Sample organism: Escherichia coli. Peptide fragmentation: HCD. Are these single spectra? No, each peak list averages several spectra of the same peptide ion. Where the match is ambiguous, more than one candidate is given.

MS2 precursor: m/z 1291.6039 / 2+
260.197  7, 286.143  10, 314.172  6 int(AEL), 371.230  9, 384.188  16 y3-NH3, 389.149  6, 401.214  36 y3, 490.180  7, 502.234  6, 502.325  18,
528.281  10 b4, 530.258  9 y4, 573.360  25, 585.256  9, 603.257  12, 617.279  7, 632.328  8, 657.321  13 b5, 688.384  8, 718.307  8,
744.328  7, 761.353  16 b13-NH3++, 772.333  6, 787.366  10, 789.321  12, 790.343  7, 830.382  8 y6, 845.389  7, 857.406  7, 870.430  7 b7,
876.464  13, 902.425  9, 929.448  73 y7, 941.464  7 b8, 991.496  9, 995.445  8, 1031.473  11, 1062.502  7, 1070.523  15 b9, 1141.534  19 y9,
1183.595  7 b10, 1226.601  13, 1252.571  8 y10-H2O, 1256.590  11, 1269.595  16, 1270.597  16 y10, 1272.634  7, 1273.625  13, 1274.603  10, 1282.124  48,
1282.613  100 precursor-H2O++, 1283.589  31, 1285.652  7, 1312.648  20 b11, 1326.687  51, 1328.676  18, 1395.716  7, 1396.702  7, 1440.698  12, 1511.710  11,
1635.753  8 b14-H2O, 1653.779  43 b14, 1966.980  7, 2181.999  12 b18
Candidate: ERLEEVNAELEQ[Deamidated]PDVWNEPER (firm)
PTMs: deamidation on Q12
Backbone bonds with an ion: 12 of 20
From protein: Peptide chain release factor RF2 (prfB, P07012)
Protein positions: 32-52
Order taken from the database: E1-E4, V6-N7, P13-D14, W16-N17, P19-R21